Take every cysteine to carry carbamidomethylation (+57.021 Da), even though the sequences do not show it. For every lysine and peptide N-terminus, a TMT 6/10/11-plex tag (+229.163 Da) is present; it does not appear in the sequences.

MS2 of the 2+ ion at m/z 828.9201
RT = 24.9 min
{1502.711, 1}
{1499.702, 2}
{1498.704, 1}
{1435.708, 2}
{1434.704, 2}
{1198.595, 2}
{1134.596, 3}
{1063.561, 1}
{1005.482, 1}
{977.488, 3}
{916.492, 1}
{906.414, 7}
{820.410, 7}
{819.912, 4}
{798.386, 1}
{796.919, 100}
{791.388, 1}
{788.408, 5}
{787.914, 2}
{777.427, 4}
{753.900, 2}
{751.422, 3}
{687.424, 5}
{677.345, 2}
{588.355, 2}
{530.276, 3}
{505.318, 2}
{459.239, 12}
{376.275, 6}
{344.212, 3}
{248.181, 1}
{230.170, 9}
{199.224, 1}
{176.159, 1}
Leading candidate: NDAFNDVM[Oxidation]EK [very high]
PTMs: oxidation on M8 | Intensity explained: 87%
Fragment assignments: y1 376.275, y2 505.318, y4 751.422, y8 1198.595, b1 344.212, b2 459.239, b3 530.276, b4 677.345, b5 791.388, b6 906.414, b7 1005.482, y3-CH4SO 588.355, y4-CH4SO 687.424, y6-CH4SO 916.492, y7-CH4SO 1063.561, y8-CH4SO 1134.596, a7 977.488, precursor-CH4SO(2+) 796.919, precursor-H2O(2+) 819.912, precursor-NH3(2+) 820.410, tag ion 230.170

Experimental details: The sample was obtained from Oceanidesulfovibrio marinus. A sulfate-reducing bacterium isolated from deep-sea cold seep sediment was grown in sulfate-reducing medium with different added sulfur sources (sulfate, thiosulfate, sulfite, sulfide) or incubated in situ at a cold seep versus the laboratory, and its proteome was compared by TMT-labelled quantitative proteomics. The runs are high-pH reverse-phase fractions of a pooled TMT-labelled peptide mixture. Recorded for this sample: run type: fraction series; strain: CS1; material: cells. Protein digestion was performed with trypsin. The peptide ions were fragmented by HCD; the mass spectrometer was Q Exactive Plus.